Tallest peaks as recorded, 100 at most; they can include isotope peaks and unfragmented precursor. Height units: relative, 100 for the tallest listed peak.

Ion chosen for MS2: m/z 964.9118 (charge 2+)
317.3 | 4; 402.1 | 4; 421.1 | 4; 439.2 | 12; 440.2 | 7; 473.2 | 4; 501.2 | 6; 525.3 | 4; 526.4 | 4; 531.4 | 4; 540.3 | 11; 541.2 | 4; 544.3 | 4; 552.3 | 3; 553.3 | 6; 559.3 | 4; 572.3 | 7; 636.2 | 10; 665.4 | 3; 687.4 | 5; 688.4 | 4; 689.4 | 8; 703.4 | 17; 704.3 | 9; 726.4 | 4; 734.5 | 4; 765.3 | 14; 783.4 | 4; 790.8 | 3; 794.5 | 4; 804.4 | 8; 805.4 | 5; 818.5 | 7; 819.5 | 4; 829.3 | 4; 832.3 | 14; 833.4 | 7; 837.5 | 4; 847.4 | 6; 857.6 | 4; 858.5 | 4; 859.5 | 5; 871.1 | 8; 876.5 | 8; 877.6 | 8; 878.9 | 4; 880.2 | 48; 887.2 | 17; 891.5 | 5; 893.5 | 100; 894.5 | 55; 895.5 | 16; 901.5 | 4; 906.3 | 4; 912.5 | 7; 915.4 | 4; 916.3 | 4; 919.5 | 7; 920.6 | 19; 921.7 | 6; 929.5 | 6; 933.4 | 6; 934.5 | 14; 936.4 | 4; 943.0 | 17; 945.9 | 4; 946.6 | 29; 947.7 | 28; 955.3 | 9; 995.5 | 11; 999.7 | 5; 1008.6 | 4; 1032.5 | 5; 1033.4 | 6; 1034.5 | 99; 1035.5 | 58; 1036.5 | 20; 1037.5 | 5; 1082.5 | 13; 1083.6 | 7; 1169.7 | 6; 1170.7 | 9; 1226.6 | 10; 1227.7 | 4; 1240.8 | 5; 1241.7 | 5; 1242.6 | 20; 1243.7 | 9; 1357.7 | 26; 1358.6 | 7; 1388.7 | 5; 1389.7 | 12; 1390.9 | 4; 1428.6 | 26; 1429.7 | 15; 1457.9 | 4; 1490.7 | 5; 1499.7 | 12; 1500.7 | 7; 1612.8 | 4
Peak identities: y3 439.2 | y4 540.3 | y5 703.4 | y6 832.3 | y7 995.5 | y8 1082.5 | y9 1242.6 | y10 1357.7 | y11 1428.6 | y12 1499.7 | y13 1612.8 | y14²⁺ 887.2 | y15²⁺ 936.4 | b3 317.3 | b5 501.2 | b6 572.3 | b7 687.4 | b8 847.4 | b9 934.5 | b11 1226.6 | b12 1389.7 | b13 1490.7 | a5 473.2 | a6 544.3 | y4 M+1 541.2 | y5 M+1 704.3 | y6 M+1 833.4 | y8 M+1 1083.6 | b11 M+1 1227.7 | y9 M+1 1243.7 | y10 M+1 1358.6 | y11 M+1 1429.7 | y12 M+1 1500.7
Top candidate: GVC[+57.0215]LAADC[+57.0215]SYEYTYTR 99%
Modified residues: carbamidomethylation on C3 and carbamidomethylation on C8
Formula: C82H121N21O29S2
Calculated mass: 1927.8080 Da
Mass error: +0.5 ppm
Species: Thermaerobacillus caldiproteolyticus
Order taken from the database: Y14-R16

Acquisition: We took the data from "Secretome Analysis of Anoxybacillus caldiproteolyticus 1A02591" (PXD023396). This sample is of Thermaerobacillus caldiproteolyticus origin. The sample: strain: 1A02591; material: culture supernatant (secretome); medium: casein medium (0.3% casein, 0.2% yeast extract, artificial seawater, pH 7.5); time: 12 h growth at 55°C; extract: TCA/acetone precipitated proteins, trypsin digest; genome: JAEILW000000000. Proteolysis was carried out with trypsin. Fragmentation: CID; instrument: LTQ Orbitrap Elite. Fragment tolerance: 0.5 m/z.